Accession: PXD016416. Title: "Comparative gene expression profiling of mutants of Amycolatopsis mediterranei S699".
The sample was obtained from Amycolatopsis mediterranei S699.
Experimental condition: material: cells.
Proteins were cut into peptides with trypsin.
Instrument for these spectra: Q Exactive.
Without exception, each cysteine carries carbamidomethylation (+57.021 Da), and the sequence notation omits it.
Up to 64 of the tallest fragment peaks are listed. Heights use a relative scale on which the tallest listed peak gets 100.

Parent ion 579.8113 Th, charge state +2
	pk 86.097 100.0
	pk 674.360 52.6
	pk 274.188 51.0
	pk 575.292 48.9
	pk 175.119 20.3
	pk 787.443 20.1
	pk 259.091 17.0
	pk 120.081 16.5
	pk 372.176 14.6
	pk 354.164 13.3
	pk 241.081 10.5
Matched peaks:
mz,ion
86.097,imm L/I
175.119,y1
241.081,b2-H2O
259.091,b2
274.188,y2
354.164,b3-H2O
372.176,b3
575.292,y4
674.360,y5
787.443,y6
Interpretation: EELLVWDVR (prob. 0.99)
Mods: none
Precursor mass error: -0.0 ppm
Bond coverage: 6 of 8
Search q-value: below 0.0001
Protein match: Peptide hydrolase (RAM_45445, A0A9R0P799)
Location: 246-254
Order not fixed by the main ion series: W6-D7